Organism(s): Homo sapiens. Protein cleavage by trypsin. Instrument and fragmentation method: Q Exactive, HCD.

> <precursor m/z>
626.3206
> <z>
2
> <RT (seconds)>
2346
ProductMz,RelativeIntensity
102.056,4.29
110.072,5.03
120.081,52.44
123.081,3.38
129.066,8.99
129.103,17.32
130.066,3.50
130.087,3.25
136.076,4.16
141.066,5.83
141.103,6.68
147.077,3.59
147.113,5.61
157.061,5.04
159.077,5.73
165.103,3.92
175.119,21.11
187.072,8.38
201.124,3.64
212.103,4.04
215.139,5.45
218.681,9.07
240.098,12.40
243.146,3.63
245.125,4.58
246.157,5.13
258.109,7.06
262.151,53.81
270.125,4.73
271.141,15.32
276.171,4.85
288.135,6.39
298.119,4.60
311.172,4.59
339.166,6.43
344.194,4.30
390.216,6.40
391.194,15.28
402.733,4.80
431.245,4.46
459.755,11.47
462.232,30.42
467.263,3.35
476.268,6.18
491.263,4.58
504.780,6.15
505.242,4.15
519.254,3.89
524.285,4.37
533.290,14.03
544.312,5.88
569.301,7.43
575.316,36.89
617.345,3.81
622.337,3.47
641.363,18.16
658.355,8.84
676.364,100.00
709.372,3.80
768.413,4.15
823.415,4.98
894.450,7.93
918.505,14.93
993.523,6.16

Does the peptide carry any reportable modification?
Yes, list a diglycine remnant of ubiquitin on K4.

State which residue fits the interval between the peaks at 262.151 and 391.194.
The distance between the peaks is 129.043, which fits the residue mass of glutamate (E), 129.043.

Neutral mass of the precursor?
Using (m/z − 1.00728) × 2, the mass is 1250.627 Da.

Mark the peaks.
y1 175.119, y2 262.151, y3 391.194, y4 462.232, y5 575.316, y6 676.364, y7 918.505, y7++ 459.755, y8++ 533.290, b2 187.072, b5++ 339.166, y2-NH3 245.125, y6-H2O 658.355, y8-H2O++ 524.285, a2 159.077, internal-TL 215.139, internal-K(+114.04)T 344.194, internal-FK(+114.04) 390.216, internal-FK(+114.04)T 491.263, internal-DFK(+114.04) 505.242, immonium E 102.056, immonium F 120.081

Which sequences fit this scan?
1) ADFK(+114.04)TLAESR 99%